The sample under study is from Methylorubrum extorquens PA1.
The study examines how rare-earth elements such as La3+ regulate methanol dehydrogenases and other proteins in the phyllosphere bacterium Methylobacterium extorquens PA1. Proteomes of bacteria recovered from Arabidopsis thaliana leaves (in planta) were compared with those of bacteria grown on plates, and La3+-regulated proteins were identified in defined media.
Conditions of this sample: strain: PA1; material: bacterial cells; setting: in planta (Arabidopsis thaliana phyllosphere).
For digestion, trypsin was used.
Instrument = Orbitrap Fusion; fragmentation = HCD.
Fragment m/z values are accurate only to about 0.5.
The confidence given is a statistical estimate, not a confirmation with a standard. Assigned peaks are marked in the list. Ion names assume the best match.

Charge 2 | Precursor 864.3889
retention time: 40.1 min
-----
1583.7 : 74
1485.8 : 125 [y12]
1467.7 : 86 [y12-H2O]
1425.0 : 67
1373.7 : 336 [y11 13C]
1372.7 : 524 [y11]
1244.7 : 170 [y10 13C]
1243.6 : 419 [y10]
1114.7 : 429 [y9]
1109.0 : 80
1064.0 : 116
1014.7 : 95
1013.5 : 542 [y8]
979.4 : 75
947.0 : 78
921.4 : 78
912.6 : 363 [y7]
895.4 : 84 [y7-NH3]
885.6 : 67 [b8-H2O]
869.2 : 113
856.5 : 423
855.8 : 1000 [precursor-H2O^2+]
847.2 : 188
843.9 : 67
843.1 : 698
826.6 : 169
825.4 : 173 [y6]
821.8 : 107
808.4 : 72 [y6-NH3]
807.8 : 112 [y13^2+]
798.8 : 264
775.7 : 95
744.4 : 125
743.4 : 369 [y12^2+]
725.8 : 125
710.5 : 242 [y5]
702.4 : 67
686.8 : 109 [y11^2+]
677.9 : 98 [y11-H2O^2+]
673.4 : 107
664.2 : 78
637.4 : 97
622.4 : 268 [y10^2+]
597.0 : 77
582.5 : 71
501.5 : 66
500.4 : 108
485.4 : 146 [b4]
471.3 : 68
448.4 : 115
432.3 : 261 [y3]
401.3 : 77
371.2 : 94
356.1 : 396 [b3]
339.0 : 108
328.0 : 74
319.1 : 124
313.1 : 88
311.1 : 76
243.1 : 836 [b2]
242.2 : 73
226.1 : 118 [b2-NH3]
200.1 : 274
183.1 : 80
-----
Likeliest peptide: (carb)-AQIEETTSDYDREK (confidence 55%) or anything else (confidence 45%)